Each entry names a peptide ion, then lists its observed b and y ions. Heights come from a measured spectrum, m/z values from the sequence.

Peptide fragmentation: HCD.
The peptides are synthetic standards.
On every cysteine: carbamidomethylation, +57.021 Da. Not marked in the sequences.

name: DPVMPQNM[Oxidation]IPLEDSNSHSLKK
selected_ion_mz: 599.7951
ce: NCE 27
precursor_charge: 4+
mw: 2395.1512
productMz: [147.11, 159.11, 213.09, 275.21, 312.16, 388.29, 443.20, 450.75, 452.24, 475.32, 508.26, 572.78, 612.38, 629.33, 651.99, 668.31, 677.85, 695.67, 699.41, 734.39, 782.35, 807.91, 864.93, 900.49, 929.39, 977.49, 1015.52, 1042.47, 1144.56, 1257.64]
intensity: [2, 2, 2, 1, 6, 1, 6, 1, 15, 1, 1, 5, 1, 5, 5, 3, 100, 1, 1, 6, 10, 1, 1, 2, 14, 1, 2, 2, 5, 1]
ion: ["y1", "y4+++", "b2", "y2", "b3", "y3", "b4", "y8++", "y12+++", "y4", "y9++", "y10++", "y5", "y11++", "y17+++", "b6", "y12++", "y18+++", "y6", "y13++", "b7", "y14++", "y15++", "y8", "b8", "y17++", "y9", "b9", "y10", "y11"]

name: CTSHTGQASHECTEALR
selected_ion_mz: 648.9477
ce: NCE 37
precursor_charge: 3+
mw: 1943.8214
productMz: [175.12, 359.24, 488.28, 508.23, 551.75, 589.33, 679.81, 730.33, 749.36, 798.86, 842.38, 878.40, 930.37, 1015.46, 1102.49, 1173.53]
intensity: [38, 13, 11, 48, 10, 11, 18, 43, 81, 31, 10, 100, 11, 36, 29, 15]
ion: ["y1", "y3", "y4", "y8++", "y9++", "y5", "y12++", "y13++", "y6", "y14++", "y15++", "y7", "b9", "y8", "y9", "y10"]

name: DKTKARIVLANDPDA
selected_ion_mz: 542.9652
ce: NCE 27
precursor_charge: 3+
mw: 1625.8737
productMz: [205.08, 244.13, 302.13, 345.18, 417.16, 456.78, 513.33, 548.85, 605.87, 663.38, 711.91, 769.42, 813.49, 912.56, 1025.65]
intensity: [4, 2, 18, 1, 2, 3, 4, 8, 16, 100, 5, 30, 1, 2, 1]
ion: ["y2", "b2", "y3", "b3", "y4", "b8++", "b9++", "b10++", "b11++", "b12++", "b13++", "b14++", "b7", "b8", "b9"]